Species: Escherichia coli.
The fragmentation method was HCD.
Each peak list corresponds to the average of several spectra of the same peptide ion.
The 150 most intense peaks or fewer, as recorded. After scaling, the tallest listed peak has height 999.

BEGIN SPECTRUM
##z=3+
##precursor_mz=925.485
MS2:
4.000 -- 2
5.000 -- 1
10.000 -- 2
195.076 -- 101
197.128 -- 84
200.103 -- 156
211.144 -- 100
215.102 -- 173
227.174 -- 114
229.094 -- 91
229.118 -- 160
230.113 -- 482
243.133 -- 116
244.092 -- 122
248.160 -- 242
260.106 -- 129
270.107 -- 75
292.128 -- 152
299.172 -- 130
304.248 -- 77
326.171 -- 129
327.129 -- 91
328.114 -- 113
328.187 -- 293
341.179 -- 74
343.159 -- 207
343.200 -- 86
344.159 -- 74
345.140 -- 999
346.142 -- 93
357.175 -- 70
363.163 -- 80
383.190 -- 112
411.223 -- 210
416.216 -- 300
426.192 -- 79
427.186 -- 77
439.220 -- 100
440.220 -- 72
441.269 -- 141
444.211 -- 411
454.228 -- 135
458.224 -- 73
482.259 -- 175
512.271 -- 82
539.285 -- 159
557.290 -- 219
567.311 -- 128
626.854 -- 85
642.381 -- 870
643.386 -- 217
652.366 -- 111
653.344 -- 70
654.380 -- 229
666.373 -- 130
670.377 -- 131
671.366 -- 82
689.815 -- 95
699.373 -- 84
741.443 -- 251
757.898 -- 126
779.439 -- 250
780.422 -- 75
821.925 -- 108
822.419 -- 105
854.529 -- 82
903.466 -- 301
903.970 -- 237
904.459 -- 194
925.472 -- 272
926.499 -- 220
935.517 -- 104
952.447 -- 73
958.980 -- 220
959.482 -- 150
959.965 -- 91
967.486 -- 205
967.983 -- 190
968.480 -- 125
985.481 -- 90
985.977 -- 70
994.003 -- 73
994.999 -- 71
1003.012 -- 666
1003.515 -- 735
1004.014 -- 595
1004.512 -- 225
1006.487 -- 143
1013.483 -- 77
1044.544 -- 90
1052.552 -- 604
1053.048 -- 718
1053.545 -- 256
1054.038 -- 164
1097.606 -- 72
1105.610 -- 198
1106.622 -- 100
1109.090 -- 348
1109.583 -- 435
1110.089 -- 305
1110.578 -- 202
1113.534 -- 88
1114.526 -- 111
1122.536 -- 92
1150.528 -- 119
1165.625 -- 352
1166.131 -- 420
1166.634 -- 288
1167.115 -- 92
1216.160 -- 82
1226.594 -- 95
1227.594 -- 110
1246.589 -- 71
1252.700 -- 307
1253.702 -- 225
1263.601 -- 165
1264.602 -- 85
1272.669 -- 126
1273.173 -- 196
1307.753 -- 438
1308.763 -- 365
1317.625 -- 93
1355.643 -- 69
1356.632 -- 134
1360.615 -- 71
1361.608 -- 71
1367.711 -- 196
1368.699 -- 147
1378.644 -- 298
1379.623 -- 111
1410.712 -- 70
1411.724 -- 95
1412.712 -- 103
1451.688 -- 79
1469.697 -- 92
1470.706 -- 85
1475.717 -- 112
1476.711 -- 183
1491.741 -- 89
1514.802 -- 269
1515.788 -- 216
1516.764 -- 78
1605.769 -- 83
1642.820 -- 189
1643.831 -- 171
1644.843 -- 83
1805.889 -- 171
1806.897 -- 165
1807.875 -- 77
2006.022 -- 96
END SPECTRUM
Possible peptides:
  TQDVLLVAQ(+0.98)YQFDFGLRPSIAYTK - 0.98
Mods: deamidation on Q9 | Elemental formula: C129H196N30O38 | Monoisotopic mass: 2773.4327 Da | Cleavages seen: 17 of 23 | Source protein: Outer membrane porin F (ompF, P02931)
Assigned peaks:
- 345.140: b3
- 642.381: a6
- 230.113: b2
- 444.211: b4
- 1252.700: y11
- 903.466: y15^2+
- 416.216: a4
- 328.187: internal-DVL
- 925.472: precursor^3+
- 1514.802: y13
- 779.439: y7
- 248.160: y2
- 903.970: y15^2+ isotope
- 1253.702: y11 isotope
- 958.980: y16-H2O^2+
- 557.290: b5
- 643.386: a6 isotope
- 1515.788: y13 isotope
- 411.223: y3
- 343.159: internal-QDV
- 1105.610: y10
- 1367.711: y12
- 904.459: y15^2+ 2nd isotope
- 1642.820: y14
- 482.259: y4
- 1805.889: y15
- 1643.831: y14 isotope
- 1806.897: y15 isotope
- 539.285: b5-H2O
- 959.482: y16-H2O^2+ isotope
- 1368.699: y12 isotope
- 441.269: internal-DVLL
- 670.377: b6
- 757.898: y13^2+
- 328.114: b3-NH3
- 652.366: b6-H2O
- 821.925: y14^2+
- 822.419: y14^2+ isotope
- 935.517: y8
- 1106.622: y10 isotope
- 2006.022: y17
- 346.142: b3 isotope
- 327.129: b3-H2O
- 1044.544: y18-NH3^2+
- 626.854: y11^2+
- 1644.843: y14 2nd isotope
- 426.192: b4-H2O
- 1807.875: y15 2nd isotope
- 427.186: b4-NH3
- 344.159: internal-QDV isotope
- 653.344: b6-NH3